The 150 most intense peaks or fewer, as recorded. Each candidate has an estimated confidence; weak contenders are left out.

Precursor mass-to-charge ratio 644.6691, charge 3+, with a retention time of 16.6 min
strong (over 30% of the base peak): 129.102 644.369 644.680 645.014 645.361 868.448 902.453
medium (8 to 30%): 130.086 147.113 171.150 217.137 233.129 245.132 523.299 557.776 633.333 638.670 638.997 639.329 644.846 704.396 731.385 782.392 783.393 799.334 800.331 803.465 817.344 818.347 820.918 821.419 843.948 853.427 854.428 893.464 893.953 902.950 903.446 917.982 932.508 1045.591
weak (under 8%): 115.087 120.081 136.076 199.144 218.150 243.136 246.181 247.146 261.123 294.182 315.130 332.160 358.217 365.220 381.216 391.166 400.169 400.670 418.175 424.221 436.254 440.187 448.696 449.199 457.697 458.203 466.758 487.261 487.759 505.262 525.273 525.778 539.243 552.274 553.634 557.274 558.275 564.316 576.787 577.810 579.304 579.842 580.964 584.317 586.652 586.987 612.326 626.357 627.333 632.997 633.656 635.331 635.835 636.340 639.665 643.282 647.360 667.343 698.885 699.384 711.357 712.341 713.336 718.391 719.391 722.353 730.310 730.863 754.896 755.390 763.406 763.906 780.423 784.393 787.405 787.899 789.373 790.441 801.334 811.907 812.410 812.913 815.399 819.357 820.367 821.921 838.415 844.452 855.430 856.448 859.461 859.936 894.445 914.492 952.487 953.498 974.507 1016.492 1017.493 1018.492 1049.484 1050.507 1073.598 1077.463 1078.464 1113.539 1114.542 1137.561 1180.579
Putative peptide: KYDESRYPILKDNYK
ID confidence: 99%
Mods: none | Chemical formula: C88H134N22O27 | Calculated mass: 1930.9789 Da | Explained intensity: 25% | Neutral mass: 1930.985 Da
Marked peaks: y1-H2O (129.102); y1-NH3 (130.086); immonium Y (136.076); y1 (147.113); y4-H2O++ (261.123); y3 (424.221); y4 (539.243); b9++ (576.787); b10++ (633.333); prec-H2O+++ (638.670); prec-NH3+++ (638.997); prec-NH3+++ isotope (639.329); prec-NH3+++ 2nd isotope (639.665); y5 (667.343); y11++ (698.885); y11++ isotope (699.384); b12++ (754.896); y12++ (763.406); y12++ isotope (763.906); y6 (780.423); b13++ (811.907); y13-NH3++ (812.410); y13-NH3++ isotope (812.913); y13++ (820.918); y13++ isotope (821.419); y13++ 2nd isotope (821.921); y14++ (902.453); y14++ isotope (902.950); y14++ 2nd isotope (903.446)
Looks chimeric with: NQRDESSPYAAM(+15.99)QAAFK (3+, m/z 643.96): y2 (294.182); y3 (365.220); y4 (436.254); y5 (564.316); b5 (643.282); b6 (730.310); y7 (782.392); b7 (817.344); y8 (853.427); y9 (1016.492); b9 (1077.463); y10 (1113.539)

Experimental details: The study's record names Nitratidesulfovibrio vulgaris str. Hildenborough and Methanococcus maripaludis S2. The study examines how membrane proteins change when the methanogenic archaeon Methanococcus maripaludis grows in syntrophic coculture with the bacterium Desulfovibrio vulgaris. Monocultures of each partner and cocultures were grown anaerobically in CCMA medium to stationary phase, in 5 biological replicates each, and analysed by label-free proteomics. Recorded for this sample: treatment: monoculture; material: whole cells; medium: CCMA medium, anaerobic, 37 °C; time: stationary phase. Peptides were generated by digestion with trypsin. Recorded with HCD fragmentation (instrument: Orbitrap Exploris 480).